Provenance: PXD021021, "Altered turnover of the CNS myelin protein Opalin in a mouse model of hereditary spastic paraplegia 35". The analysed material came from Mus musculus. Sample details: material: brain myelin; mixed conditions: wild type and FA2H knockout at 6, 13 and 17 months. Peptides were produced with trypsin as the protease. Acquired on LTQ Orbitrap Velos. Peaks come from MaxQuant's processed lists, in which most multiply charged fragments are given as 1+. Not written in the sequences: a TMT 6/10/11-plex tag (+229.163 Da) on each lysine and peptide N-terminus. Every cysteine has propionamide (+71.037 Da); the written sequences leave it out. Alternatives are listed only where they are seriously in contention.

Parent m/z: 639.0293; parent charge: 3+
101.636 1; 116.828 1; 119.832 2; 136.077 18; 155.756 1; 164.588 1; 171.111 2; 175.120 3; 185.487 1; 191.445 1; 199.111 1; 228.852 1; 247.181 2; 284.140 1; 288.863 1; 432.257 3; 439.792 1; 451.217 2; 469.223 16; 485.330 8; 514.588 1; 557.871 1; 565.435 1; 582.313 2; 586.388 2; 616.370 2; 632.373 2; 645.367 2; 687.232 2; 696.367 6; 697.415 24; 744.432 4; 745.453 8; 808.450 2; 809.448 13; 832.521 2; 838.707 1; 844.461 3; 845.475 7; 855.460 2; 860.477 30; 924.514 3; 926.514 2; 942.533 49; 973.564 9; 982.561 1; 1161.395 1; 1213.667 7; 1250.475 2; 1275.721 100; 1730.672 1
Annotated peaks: [(136.077, "imm Y"), (175.120, "y1"), (199.111, "internal PT"), (485.330, "b3"), (645.367, "y5"), (697.415, "b5"), (744.432, "y6"), (845.475, "y7"), (860.477, "b6"), (924.514, "y8-H2O"), (942.533, "y8"), (973.564, "b7")]
Peptide matches:
1) IAAPDYIPTVEDILR | 99%
Monoisotopic mass: 1914.0665 Da; Precursor mass error: -0.2 ppm; Explained intensity: 43%; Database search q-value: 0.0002; From protein: Guanine nucleotide-binding protein G(z) subunit alpha (Gnaz, O70443); Position in protein: 163-177; Species: Mus musculus; Measured neutral mass: 1914.066 Da